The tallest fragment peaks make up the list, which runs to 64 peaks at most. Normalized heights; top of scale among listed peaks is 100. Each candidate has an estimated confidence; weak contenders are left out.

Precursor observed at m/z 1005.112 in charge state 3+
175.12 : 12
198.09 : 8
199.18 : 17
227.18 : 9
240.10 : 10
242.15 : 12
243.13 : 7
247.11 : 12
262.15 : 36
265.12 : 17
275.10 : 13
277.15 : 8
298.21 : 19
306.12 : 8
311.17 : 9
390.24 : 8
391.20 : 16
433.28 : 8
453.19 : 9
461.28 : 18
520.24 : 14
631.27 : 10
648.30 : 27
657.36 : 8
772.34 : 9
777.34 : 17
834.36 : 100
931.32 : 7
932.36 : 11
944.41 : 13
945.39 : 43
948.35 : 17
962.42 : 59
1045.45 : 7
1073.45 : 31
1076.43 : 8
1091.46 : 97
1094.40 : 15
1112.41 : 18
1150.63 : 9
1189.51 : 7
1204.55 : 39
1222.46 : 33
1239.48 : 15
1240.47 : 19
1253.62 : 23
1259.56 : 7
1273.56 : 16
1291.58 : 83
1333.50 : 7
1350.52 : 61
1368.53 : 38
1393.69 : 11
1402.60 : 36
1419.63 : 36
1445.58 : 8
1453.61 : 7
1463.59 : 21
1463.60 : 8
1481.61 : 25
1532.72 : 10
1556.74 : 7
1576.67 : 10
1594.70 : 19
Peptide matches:
- EYGSC[+57.0215]SQHYQQLLQSLEQGEQEESR 0.99
Modifications: carbamidomethylation on C5
Monoisotopic mass: 3012.3156 Da
Backbone bonds with an ion: 16 of 24
Neutral mass: 3012.314 Da
Peak labels:
y1: 175.12
int. LL-CO: 199.18
int. LL: 227.18
int. QL: 242.15
int. LE: 243.13
y2: 262.15
a2: 265.12
b2-H2O: 275.10
y3: 391.20
y4: 520.24
y5-NH3: 631.27
y5: 648.30
y6: 777.34
y7: 834.36
y8-H2O: 944.41
y8-NH3: 945.39
y8: 962.42
y9-H2O: 1073.45
y9: 1091.46
b9-H2O: 1094.40
b9: 1112.41
y10: 1204.55
b10-H2O: 1222.46
b10: 1240.47
y11-H2O: 1273.56
y11: 1291.58
b11-H2O: 1350.52
b11: 1368.53
y12-NH3: 1402.60
y12: 1419.63
b12-H2O: 1463.60
b12: 1481.61
y13: 1532.72
b13-H2O: 1576.67
b13: 1594.70

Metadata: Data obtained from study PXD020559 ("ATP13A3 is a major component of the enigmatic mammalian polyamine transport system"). Species of origin: Cricetulus griseus. Conditions of this sample: strain: CHO cells; material: cells; extract: membrane fraction. Digestion was done with trypsin. Tandem mass spectra were obtained on Q Exactive HF. These are deconvoluted peaks, so an ion of higher charge, the precursor included, can appear at its 1+ m/z.